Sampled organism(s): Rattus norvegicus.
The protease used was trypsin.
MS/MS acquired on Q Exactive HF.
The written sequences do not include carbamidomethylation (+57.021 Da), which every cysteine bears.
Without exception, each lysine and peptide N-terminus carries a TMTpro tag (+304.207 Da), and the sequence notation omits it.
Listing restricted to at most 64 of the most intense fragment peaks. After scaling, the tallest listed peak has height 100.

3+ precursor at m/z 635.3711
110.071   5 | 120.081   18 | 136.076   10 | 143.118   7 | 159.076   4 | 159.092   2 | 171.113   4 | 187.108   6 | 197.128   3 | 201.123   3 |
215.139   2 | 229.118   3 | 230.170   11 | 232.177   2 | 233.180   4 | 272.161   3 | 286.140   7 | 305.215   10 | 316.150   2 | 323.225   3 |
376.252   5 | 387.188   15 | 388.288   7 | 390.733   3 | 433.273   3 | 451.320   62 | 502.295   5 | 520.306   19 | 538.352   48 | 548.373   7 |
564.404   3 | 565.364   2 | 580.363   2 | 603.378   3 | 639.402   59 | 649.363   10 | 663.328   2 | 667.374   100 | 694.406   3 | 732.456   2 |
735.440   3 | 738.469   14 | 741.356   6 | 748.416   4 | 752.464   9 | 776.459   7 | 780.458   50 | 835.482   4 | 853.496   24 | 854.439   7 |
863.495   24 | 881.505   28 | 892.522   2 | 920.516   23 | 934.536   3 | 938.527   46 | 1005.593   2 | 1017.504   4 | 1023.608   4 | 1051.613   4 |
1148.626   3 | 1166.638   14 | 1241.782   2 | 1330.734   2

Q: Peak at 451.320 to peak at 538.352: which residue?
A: Delta = 87.032; match: serine (S) (residue mass 87.032).

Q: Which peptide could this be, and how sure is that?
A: AGSFITGIDVTSK [high, 99%]

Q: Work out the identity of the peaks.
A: {"667.374": "b4", "451.320": "y1", "639.402": "y3", "780.458": "b5", "538.352": "y2", "938.527": "b7", "881.505": "b6", "863.495": "b6-H2O", "853.496": "y5", "920.516": "b7-H2O", "520.306": "b3", "120.081": "F immonium", "387.188": "int(TGID)", "1166.638": "b9", "738.469": "y4", "649.363": "b4-H2O", "305.215": "intact tag", "752.464": "a5", "143.118": "int(GI-CO)", "286.140": "int(GID)", "376.252": "b1", "502.295": "b3-H2O", "159.076": "int(TG)", "1051.613": "b8", "835.482": "y5-H2O", "171.113": "int(GI)", "1023.608": "y7", "201.123": "int(VT)", "1148.626": "b9-H2O", "197.128": "int(IT-H2O)", "272.161": "int(ITG)", "229.118": "int(ID)", "433.273": "b2", "316.150": "int(DVT)", "215.139": "int(IT)", "1005.593": "y7-H2O"}

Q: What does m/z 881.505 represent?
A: m/z 881.505 is b6: the first 6 residues (AGSFIT), charge 1+.